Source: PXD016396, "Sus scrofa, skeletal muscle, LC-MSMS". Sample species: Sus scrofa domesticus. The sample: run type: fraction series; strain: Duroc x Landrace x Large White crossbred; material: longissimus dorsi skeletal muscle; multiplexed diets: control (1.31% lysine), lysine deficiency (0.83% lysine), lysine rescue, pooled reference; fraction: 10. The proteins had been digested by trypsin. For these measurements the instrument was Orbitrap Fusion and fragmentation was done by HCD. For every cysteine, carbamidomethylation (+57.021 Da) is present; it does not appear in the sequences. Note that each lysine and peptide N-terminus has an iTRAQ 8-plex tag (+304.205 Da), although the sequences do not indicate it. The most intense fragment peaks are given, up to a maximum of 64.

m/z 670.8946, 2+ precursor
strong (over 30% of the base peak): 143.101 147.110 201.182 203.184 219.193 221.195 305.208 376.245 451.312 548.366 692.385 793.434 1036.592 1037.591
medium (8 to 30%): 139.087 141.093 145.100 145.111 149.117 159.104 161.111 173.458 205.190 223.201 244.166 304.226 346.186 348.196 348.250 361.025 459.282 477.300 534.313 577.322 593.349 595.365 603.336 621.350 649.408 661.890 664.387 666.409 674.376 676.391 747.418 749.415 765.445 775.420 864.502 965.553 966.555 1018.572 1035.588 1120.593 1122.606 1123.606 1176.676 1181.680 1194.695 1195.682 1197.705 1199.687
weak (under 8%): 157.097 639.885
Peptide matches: {"ATGSATPK": "99%"}
PTMs: only the fixed ones; Formula: C44[13C]14H101N15[15N]2O18; Error: -13.0 ppm; Intensity explained: 38%; Cleavages seen: 7 of 7; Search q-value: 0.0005; Precursor neutral mass: 1339.775 Da; Residues the ladder does not order: none
Fragment assignments: b1 = 376.245, y2 = 548.366, cleaved tag = 305.208, b5 = 692.385, b6 = 793.434, y1 = 451.312, b6-H2O = 775.420, b4 = 621.350, y7+i = 966.555, y7 = 965.553, b2 = 477.300, a1 = 348.250, y6 = 864.502, b3 = 534.313, y3 = 649.408, b4-H2O = 603.336, b2-H2O = 459.282, b5-H2O = 674.376, a5 = 664.387, a4 = 593.349, precursor-H2O²⁺ = 661.890